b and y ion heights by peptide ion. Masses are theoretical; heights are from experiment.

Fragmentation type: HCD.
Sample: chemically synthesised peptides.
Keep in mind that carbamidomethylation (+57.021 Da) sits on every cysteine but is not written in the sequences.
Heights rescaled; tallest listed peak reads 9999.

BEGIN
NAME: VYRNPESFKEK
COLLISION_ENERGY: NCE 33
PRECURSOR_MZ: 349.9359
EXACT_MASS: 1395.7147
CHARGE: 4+
- 147.1128,5268 <y1>
- 263.1390,286 <b2>
- 276.1554,6244 <y2>
- 288.8203,1420 <y7+++>
- 319.6790,1594 <y5++>
- 404.2504,8061 <y3>
- 419.2401,2064 <b3>
- 432.7267,1898 <y7++>
- 433.2227,1346 <y10+++>
- 497.2431,1277 <b8++>
- 533.2831,3801 <b4>
- 551.3188,4223 <y4>
- 567.7988,545 <y9++>
- 638.3508,9999 <y5>
- 767.3934,2403 <y6>
- 864.4462,327 <y7>
END

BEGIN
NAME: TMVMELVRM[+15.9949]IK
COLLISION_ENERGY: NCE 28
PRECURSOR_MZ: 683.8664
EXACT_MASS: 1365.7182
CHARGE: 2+
- 147.1128,3620 <y1>
- 233.0954,9999 <b2>
- 260.1969,1301 <y2>
- 332.1638,6225 <b3>
- 518.2881,2573 <y8++>
- 554.2716,1445 <b9++>
- 563.3334,1592 <y4>
- 567.8223,6039 <y9++>
- 592.2469,1250 <b5>
- 633.3425,2536 <y10++>
- 662.4018,2639 <y5>
- 775.4858,1813 <y6>
- 904.5284,3877 <y7>
- 960.5005,1509 <b8>
- 1035.5690,8359 <y8>
- 1107.5359,1787 <b9>
- 1134.6373,4350 <y9>
END

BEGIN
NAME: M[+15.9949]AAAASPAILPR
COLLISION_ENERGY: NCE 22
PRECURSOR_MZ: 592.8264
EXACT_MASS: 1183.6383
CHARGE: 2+
- 175.1190,407 <y1>
- 219.0798,7963 <b2>
- 272.1717,2350 <y2>
- 290.1169,6806 <b3>
- 333.7185,263 <y6++>
- 361.1540,5590 <b4>
- 385.2558,3457 <y3>
- 432.1911,4106 <b5>
- 483.7902,349 <y10++>
- 519.2231,3039 <b6>
- 666.4297,7836 <y6>
- 687.3130,266 <b8>
- 753.4617,8612 <y7>
- 800.3971,1689 <b9>
- 824.4988,8608 <y8>
- 895.5359,9999 <y9>
- 913.4811,988 <b10>
- 966.5731,4768 <y10>
- 1037.6102,593 <y11>
END